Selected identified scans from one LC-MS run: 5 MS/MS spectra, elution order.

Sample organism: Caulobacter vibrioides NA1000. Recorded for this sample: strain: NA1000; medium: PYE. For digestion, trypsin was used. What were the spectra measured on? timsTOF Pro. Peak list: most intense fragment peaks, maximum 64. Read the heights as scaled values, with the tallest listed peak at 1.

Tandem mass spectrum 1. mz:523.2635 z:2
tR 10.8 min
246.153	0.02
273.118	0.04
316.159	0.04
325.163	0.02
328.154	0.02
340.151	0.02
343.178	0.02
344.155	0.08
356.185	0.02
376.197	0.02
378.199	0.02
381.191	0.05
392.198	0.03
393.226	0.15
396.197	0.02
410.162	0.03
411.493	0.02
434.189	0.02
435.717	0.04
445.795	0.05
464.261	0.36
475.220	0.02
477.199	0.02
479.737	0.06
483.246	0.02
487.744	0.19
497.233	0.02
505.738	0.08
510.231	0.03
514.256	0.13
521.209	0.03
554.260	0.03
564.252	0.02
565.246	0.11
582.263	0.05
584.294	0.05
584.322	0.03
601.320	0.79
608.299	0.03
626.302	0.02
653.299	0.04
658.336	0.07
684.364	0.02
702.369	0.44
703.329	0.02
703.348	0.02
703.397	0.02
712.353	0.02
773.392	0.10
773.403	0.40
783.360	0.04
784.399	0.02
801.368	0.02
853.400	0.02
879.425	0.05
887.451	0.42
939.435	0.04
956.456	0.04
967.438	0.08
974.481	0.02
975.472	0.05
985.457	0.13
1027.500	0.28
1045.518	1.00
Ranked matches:
- ASNATHAFAR	firm, 99%
Labelled peaks: y2 = 246.153 | y3 = 393.226 | y4 = 464.261 | y5 = 601.320 | y6 = 702.369 | y7 = 773.403 | y8 = 887.451 | y9 = 974.481 | y9 2+ = 487.744 | b3 = 273.118 | b4 = 344.155 | b6 = 582.263 | b7 = 653.299 | y3-NH3 = 376.197 | y5-NH3 = 584.294 | y6-H2O = 684.364 | y6-NH3 2+ = 343.178 | y7-H2O 2+ = 378.199 | y8-NH3 2+ = 435.717 | b6-H2O = 564.252 | b9-H2O = 853.400 | a4 = 316.159 | precursor-H2O 2+ = 514.256 | precursor = 1045.518

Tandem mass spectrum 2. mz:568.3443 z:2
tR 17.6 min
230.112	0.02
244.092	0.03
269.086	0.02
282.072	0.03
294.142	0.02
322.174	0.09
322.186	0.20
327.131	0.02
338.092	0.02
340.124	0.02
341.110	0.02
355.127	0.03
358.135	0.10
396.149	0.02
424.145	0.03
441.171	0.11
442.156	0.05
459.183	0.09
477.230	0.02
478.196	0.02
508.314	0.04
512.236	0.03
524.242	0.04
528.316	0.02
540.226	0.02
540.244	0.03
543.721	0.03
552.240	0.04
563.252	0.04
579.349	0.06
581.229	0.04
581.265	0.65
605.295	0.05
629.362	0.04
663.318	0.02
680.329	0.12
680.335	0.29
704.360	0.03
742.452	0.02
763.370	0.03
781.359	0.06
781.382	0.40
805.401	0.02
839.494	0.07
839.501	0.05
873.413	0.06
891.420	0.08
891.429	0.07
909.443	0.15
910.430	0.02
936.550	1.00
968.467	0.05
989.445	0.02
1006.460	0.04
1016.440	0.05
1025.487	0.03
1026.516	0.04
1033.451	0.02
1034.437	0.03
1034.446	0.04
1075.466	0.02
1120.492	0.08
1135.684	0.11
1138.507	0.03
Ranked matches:
- AKPPITVAPNK	firm, 99%
Labelled peaks: y5 = 528.316 | y6 = 629.362 | y7 = 742.452 | y8 = 839.501 | y9 = 936.550 | precursor = 1135.684 | internal PPITV = 508.314 | internal PPITVA = 579.349

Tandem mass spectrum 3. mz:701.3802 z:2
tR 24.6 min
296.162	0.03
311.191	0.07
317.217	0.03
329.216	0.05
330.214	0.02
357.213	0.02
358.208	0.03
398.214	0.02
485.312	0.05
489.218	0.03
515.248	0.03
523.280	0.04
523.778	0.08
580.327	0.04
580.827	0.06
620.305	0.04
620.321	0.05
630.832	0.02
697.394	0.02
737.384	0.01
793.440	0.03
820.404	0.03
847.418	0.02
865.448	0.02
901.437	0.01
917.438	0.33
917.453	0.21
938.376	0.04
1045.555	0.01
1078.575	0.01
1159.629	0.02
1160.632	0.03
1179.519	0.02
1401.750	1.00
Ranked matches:
- AATLKPAELSGGMR	good, 90%
Labelled peaks: y6 = 620.321 | y8 = 820.404 | y9 = 917.453 | y10 = 1045.555 | y10 2+ = 523.280 | b4 = 357.213 | b5 = 485.312

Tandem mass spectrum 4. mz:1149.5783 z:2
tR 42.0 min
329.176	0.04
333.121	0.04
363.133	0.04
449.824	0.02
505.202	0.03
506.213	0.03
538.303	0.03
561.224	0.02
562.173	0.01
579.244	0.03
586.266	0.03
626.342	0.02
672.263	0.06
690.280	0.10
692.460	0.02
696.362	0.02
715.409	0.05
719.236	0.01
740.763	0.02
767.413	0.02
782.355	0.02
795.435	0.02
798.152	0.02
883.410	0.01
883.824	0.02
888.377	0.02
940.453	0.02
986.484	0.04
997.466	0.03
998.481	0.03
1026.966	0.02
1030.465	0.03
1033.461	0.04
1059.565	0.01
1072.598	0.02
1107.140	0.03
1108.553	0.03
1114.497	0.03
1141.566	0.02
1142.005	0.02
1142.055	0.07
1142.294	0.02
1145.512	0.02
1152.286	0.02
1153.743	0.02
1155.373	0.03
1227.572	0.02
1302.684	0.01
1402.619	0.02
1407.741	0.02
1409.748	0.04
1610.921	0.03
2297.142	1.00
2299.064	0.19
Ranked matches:
- AVASPAAAGVTYELGGPTVYTM(+15.99)R	good, 90%
Labelled peaks: y4 = 586.266 | y8 = 940.453 | y9 = 997.466 | b4 = 329.176 | b9 = 696.362 | b10 = 795.435 | b12 = 1059.565

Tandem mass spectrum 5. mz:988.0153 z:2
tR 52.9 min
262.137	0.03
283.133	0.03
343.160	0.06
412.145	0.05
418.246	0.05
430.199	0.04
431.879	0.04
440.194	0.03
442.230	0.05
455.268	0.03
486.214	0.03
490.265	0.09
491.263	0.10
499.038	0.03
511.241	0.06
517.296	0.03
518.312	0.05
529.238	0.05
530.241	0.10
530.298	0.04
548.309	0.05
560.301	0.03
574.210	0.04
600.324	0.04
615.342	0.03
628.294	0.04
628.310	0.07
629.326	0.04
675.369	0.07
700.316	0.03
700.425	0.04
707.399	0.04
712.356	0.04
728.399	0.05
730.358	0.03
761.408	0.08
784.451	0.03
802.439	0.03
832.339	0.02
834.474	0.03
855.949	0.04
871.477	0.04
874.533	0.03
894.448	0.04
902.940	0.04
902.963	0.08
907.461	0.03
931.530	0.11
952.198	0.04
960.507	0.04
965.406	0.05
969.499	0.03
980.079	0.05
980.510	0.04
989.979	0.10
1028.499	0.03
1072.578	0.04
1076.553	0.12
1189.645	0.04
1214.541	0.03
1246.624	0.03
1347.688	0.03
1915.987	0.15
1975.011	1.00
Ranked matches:
- VAVDGWTGLSDLSAIDLSR	good, 90%
Labelled peaks: y4 = 490.265 | y7 = 761.408 | y10 = 1076.553 | y11 = 1189.645 | y13 = 1347.688 | y17 2+ = 902.963 | b5 = 442.230 | b6 = 628.310 | y17-NH3 2+ = 894.448 | precursor = 1975.011